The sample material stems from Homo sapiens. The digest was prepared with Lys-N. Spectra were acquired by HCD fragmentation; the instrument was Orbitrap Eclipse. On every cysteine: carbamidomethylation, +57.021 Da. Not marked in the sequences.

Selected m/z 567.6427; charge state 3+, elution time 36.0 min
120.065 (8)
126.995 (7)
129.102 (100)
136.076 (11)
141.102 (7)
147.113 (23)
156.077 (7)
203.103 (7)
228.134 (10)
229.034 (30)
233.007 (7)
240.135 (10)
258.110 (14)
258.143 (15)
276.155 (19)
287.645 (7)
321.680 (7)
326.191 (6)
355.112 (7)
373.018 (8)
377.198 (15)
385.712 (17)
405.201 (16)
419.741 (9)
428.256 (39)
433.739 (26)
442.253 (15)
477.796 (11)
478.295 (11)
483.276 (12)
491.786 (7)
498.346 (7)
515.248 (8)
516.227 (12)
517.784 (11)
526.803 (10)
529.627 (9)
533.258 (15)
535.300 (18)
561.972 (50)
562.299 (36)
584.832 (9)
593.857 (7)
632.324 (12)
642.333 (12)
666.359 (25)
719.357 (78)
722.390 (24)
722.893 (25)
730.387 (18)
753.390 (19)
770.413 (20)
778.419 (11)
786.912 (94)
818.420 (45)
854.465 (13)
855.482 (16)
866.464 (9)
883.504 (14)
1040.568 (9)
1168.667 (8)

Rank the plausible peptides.
KELRDQIVSVQEEK, high

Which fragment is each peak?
[(129.102, "y1-H2O"), (147.113, "y1"), (203.103, "y3^2"), (228.134, "int VQ"), (240.135, "b2-H2O"), (258.110, "int QE"), (258.143, "b2"), (276.155, "y2"), (321.680, "b5^2"), (377.198, "b6-NH3^2"), (385.712, "b6^2"), (405.201, "y3"), (433.739, "b7-NH3^2"), (442.253, "b7^2"), (483.276, "b8-NH3^2"), (491.786, "b8^2"), (515.248, "y4-H2O"), (516.227, "y4-NH3"), (533.258, "y4"), (535.300, "b9^2"), (561.972, "precursor-NH3^3"), (584.832, "b10^2"), (632.324, "y5"), (719.357, "y6"), (722.390, "y12^2"), (722.893, "y12^2+i"), (753.390, "b6-NH3"), (770.413, "b6"), (786.912, "y13^2"), (818.420, "y7"), (866.464, "b7-NH3"), (883.504, "b7"), (1168.667, "b10")]

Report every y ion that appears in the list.
y1, y2, y3, y4, y5, y6, y7, y12 and y13.